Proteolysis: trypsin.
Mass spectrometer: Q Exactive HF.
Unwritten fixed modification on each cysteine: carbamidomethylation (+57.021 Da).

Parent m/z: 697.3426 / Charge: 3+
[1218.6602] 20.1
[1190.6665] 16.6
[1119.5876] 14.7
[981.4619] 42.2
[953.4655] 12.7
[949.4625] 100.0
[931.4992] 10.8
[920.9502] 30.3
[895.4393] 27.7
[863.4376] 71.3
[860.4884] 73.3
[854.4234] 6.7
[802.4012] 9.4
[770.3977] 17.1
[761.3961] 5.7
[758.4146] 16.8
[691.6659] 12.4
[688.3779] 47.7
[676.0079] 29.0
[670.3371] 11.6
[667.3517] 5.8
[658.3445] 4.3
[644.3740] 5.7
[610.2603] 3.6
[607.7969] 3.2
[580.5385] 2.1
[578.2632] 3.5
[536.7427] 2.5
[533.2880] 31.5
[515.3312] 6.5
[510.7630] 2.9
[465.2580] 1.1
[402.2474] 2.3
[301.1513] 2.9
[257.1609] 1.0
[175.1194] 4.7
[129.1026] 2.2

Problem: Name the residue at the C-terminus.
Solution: Arginine (R).

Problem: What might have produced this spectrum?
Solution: KGDWGNREEM[+15.9949]INELVQR, 0.99

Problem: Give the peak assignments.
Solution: y1 at 175.12, b3 at 301.15, y3 at 402.25, y4 at 515.33, b9^2 at 536.74, b10^2 at 610.26, y5 at 644.37, prec-CH4SO^3 at 676.01, prec-NH3^3 at 691.67, y6 at 758.41, y13-CH4SO^2 at 770.40, y13^2 at 802.40, y14-CH4SO^2 at 863.44, y14^2 at 895.44, y16-CH4SO^2 at 949.46, y16^2 at 981.46

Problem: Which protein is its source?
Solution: Ribosomal protein RPL7 (TGVEG_314810, B9PIY5, Toxoplasma gondii), residues 240 to 256; number of other genes with the same peptide: 1.

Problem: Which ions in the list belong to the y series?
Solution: y1, y3, y4, y5, y6, y13, y14 and y16.

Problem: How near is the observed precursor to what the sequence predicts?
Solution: That is an error of +2.3 ppm, since the calculated m/z is 697.3410.